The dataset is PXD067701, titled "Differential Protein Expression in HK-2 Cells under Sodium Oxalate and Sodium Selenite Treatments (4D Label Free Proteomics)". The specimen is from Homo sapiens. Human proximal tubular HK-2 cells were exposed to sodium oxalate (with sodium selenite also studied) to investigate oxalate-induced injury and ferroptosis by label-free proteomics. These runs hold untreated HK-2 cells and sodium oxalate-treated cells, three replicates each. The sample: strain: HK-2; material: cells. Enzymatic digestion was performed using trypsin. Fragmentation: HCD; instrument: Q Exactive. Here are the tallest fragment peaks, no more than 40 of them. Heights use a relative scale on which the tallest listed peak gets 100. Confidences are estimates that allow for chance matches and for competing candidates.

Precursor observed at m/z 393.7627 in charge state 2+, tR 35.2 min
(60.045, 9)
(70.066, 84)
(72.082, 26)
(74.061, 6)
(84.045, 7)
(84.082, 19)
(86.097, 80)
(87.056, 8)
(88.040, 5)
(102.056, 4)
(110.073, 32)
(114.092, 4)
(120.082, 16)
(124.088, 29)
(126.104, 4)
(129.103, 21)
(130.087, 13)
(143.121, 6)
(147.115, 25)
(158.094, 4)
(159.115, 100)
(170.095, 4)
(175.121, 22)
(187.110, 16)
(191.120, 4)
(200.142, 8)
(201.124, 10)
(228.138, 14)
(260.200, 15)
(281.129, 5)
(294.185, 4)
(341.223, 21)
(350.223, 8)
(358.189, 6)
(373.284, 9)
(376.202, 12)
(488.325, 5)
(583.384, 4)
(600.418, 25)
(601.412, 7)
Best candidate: SVNILLK (very likely)
Modifications: none
Elemental formula: C36H67N9O10
Calculated monoisotopic mass: 785.5011 Da
Intensity explained: 59%
Cleavages seen: 4 of 6
Observed mass: 785.511 Da
Specificity: one end was not made by the enzyme
Marked peaks: 60.045 is a1; 72.082 is immonium V; 84.082 is immonium K-NH3; 86.097 is immonium L/I; 87.056 is immonium N; 129.103 is y1-H2O; 130.087 is y1-NH3; 147.115 is y1; 159.115 is a2; 187.110 is b2; 200.142 is int. NI-CO; 228.138 is int. NI; 260.200 is y2; 341.223 is int. NIL; 373.284 is y3; 583.384 is y5-NH3; 600.418 is y5